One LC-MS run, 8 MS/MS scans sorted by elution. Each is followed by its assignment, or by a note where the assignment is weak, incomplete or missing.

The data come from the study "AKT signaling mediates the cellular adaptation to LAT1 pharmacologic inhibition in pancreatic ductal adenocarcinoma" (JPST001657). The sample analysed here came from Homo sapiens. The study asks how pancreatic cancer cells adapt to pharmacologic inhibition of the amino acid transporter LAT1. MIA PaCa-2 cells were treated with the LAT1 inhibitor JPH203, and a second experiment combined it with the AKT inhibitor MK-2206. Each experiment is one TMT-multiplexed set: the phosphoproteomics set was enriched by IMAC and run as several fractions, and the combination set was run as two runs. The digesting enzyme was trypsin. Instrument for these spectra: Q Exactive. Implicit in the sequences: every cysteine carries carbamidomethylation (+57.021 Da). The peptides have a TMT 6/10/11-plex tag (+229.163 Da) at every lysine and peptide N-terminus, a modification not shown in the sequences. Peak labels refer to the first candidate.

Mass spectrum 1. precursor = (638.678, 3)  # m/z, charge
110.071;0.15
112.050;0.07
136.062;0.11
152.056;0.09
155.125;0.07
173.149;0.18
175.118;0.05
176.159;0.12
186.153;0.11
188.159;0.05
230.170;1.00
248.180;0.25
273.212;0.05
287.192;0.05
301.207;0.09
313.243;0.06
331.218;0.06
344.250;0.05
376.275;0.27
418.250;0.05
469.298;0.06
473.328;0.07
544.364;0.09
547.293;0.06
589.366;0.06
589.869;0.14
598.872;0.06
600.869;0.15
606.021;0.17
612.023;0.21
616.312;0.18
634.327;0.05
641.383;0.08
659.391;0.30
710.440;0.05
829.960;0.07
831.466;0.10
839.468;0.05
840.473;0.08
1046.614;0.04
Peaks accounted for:
- 376.275: y1 +K
- 659.391: y4 +PGE
- 600.869: y7++ +PSK
- 331.218: b1 +T
- 418.250: b2 +S
- 547.293: b3 +E
- 641.383: y4-H2O
- 616.312: b4-H3PO4
- 606.021: prec-H3PO4+++
- 230.170: intact tag
Call: TSES[Phospho]PSKPGEK - good, 90%; TSESPS[Phospho]KPGEK - speculative, 5%

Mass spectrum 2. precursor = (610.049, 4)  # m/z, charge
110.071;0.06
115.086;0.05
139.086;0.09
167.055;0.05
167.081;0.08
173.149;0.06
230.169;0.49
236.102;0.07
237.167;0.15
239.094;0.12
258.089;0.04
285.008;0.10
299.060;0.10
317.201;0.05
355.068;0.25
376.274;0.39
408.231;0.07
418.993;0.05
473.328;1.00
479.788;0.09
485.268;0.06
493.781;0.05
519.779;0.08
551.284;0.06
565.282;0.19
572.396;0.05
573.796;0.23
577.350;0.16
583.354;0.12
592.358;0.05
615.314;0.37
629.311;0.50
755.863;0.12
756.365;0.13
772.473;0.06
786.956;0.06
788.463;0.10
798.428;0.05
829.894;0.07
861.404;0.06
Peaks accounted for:
- 376.274: y1 +K
- 473.328: y2 +P
- 237.167: y2++
- 572.396: y3 +V
- 317.201: b1 +S
- 408.231: b6++
- 485.268: b8++ +PG
- 565.282: b9++ +C
- 629.311: b10++ +Q
- 798.428: b6-NH3
- 755.863: b13-H3PO4++
- 258.089: internal PC
- 230.169: intact tag
- 756.365: b13-H3PO4++ iso1
Call: STSGPRPGCQPSS[Phospho]PCVPK - fair, 80%; STSGPRPGCQPS[Phospho]SPCVPK - speculative, 20%

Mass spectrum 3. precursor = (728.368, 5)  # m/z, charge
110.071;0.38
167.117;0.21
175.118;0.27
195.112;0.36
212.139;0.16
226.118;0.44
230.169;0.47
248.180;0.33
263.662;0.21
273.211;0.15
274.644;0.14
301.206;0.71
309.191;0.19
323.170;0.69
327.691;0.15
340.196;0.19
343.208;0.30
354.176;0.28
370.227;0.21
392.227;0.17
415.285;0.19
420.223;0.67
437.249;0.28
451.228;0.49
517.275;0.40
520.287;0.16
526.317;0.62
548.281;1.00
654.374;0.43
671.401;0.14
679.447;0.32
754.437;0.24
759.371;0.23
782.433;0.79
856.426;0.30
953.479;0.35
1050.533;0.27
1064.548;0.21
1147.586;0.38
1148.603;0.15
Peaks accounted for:
- 175.118: y1 +R
- 343.208: y3 +PA
- 301.206: b1 +A
- 526.317: b3 +PQ
- 654.374: b4 +Q
- 782.433: b5 +Q
- 759.371: y7-H3PO4
- 856.426: y8-H3PO4
- 953.479: y9-H3PO4
- 1050.533: y10-H3PO4
- 1147.586: y11-H3PO4
- 273.211: a1
- 754.437: a5
- 323.170: internal QPP
- 354.176: internal PQQ
- 420.223: internal QPPP
- 451.228: internal QQPP
- 517.275: internal PPPPQ
- 548.281: internal PPPQQ
- 230.169: intact tag
Call: APQQQPPPQQPPPPQPPPQQPPPPPSYS[Phospho]PAR - fair, 70%; APQQQPPPQQPPPPQPPPQQPPPPPS[Phospho]YSPAR - speculative, 20%

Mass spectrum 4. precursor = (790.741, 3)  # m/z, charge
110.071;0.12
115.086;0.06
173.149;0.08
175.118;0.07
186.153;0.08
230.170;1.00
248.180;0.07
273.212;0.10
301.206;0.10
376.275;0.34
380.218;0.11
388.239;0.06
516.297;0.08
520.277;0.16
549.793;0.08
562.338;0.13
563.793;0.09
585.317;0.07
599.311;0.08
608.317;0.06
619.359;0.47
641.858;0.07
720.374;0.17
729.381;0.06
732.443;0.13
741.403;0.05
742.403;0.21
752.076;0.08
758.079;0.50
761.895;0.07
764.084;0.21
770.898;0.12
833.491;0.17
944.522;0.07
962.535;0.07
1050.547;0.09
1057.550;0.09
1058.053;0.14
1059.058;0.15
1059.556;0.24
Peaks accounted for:
- 376.275: y1 +K
- 562.338: y3 +GE
- 619.359: y4 +G
- 732.443: y5 +L
- 833.491: y6 +T
- 962.535: y7 +E
- 301.206: b1 +A
- 388.239: b2 +S
- 516.297: b3 +Q
- 380.218: b5++ +SR
- 944.522: y7-H2O
- 585.317: b4-H2O
- 742.403: b5-NH3
- 520.277: b8-H3PO4++
- 563.793: b9-H3PO4++
- 599.311: b10-H3PO4++
- 720.374: b12-H3PO4++
- 770.898: b13-H3PO4++
- 273.212: a1
- 758.079: prec-H3PO4+++
- 230.170: intact tag
Call: ASQSRPNS[Phospho]SALETLGGEK - fair, 75%; ASQSRPNSS[Phospho]ALETLGGEK - speculative, 25%

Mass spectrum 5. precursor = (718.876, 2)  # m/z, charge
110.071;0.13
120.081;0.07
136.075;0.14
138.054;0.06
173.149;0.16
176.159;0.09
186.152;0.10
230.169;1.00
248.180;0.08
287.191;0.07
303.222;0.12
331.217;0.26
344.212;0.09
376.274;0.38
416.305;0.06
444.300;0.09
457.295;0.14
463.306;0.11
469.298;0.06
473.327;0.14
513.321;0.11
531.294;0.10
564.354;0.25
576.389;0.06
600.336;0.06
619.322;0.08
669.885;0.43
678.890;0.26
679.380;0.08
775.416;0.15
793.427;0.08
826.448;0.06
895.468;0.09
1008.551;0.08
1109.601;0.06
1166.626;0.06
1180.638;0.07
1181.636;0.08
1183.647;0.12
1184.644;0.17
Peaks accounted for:
- 376.274: y1 +K
- 463.306: y2 +S
- 564.354: y3 +T
- 679.380: y4 +D
- 826.448: y5 +F
- 331.217: b1 +T
- 444.300: b2 +L
- 895.468: y6-H3PO4
- 1008.551: y7-H3PO4
- 513.321: b3-H3PO4
- 775.416: b5-H3PO4
- 303.222: a1
- 416.305: a2
- 669.885: prec-H3PO4++
- 120.081: imm F
- 230.169: intact tag
Call: TLS[Phospho]FDTSK - firm, 99%

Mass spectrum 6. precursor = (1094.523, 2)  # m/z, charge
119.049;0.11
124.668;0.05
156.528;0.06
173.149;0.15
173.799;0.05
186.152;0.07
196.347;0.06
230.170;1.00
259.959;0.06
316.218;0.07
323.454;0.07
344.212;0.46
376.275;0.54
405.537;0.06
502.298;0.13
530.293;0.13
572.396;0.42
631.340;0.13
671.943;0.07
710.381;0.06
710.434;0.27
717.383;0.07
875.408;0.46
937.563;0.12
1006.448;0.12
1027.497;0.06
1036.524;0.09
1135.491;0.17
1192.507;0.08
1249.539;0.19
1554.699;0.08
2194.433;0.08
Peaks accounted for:
- 376.275: y1 +K
- 572.396: y3 +PV
- 344.212: b1 +N
- 530.293: b2 +W
- 631.340: b3 +T
- 875.408: b5 +ED
- 1006.448: b6 +M
- 1135.491: b7 +E
- 1192.507: b8 +G
- 1249.539: b9 +G
- 1036.524: y8-NH3
- 316.218: a1
- 502.298: a2
- 230.170: intact tag
Call: NWTEDMEGGISS[Phospho]PVK - good, 85%; NWTEDMEGGIS[Phospho]SPVK - speculative, 15%

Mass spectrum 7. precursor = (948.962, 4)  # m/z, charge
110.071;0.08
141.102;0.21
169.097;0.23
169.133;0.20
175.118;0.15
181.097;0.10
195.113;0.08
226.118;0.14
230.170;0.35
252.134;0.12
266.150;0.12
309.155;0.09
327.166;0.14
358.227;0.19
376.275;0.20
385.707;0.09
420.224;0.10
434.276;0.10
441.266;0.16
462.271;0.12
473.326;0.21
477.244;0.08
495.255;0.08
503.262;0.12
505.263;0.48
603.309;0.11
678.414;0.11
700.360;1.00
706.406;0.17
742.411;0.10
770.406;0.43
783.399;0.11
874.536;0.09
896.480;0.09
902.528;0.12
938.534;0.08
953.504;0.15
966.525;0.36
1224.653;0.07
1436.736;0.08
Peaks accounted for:
- 175.118: y1 +R
- 603.309: y5
- 700.360: y6 +P
- 358.227: b2 +GA
- 505.263: b3 +M[Oxidation]
- 770.406: b6 +PPA
- 966.525: b8 +PV
- 783.399: y7-H3PO4
- 896.480: y8-H3PO4
- 953.504: y9-H3PO4
- 1224.653: y12-H3PO4
- 1436.736: y14-H3PO4
- 441.266: b3-CH4SO
- 706.406: b6-CH4SO
- 902.528: b8-CH4SO
- 742.411: a6
- 938.534: a8
- 141.102: internal PA-CO
- 169.097: internal PA
- 195.113: internal PP
- 226.118: internal PAG
- 252.134: internal PPG
- 266.150: internal PPA
- 327.166: internal PAGT
- 420.224: internal PAPPG
- 462.271: internal PPAPV
- 495.255: internal PAGTPA
- 230.170: intact tag
Call: GAM[Oxidation]PPAPVPAGTPAPPGPATM[Oxidation]MPDGTLGLT[Phospho]PPTTER - good, 90%

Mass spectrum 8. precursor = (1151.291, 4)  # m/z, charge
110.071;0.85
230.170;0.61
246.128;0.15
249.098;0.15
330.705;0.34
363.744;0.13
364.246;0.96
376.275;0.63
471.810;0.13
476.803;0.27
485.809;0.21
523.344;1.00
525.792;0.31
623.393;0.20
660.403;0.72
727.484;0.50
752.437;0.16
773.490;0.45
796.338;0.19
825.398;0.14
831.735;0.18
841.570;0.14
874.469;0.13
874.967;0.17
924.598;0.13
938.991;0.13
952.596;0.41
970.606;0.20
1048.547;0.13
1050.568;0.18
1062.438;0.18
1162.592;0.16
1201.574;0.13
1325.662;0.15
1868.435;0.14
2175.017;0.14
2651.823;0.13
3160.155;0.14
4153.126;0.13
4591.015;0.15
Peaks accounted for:
- 376.275: y1 +K
- 523.344: y2 +F
- 660.403: y3 +H
- 330.705: y3++
- 773.490: y4 +L
- 1048.547: y6 +CD
- 1162.592: y7 +N
- 1325.662: y8 +Y
- 1050.568: b5
- 525.792: b5++
- 727.484: b3-H3PO4
- 364.246: b3-H3PO4++
- 952.596: b5-H3PO4
- 476.803: b5-H3PO4++
- 623.393: b8-H3PO4++
- 752.437: b10-H3PO4++
- 874.469: b12-H3PO4++
- 938.991: b13-H3PO4++
- 110.071: imm H
- 230.170: intact tag
- 874.967: b12-H3PO4++ iso1
Call: AKS[Phospho]PQPPVEEEDEHFDDTVVCLDTYNCDLHFK - good, 90%